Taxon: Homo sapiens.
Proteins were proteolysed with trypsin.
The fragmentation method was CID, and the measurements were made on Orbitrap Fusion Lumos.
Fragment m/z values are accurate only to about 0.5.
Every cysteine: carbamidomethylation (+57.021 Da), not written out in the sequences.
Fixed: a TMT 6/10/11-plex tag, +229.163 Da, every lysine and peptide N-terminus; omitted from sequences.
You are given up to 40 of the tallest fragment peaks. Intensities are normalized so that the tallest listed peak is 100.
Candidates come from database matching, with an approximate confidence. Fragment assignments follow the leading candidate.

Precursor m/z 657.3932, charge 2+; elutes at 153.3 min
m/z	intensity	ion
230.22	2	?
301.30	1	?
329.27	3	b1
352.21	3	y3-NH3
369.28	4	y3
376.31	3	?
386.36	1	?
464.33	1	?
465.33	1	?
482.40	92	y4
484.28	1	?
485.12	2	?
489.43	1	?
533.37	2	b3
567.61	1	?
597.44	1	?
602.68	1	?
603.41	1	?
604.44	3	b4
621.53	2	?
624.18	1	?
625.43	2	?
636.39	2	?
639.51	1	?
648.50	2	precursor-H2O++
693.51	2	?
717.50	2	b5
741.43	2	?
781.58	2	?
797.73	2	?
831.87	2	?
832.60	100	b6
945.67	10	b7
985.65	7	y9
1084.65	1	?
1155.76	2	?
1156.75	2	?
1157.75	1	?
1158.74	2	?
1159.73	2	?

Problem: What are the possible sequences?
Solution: VGFALDLPPR
Certainty: high, 99%

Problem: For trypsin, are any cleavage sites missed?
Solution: No.

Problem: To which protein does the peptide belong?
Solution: WW domain-binding protein 11 (WBP11, Q9Y2W2), residues 219 to 228.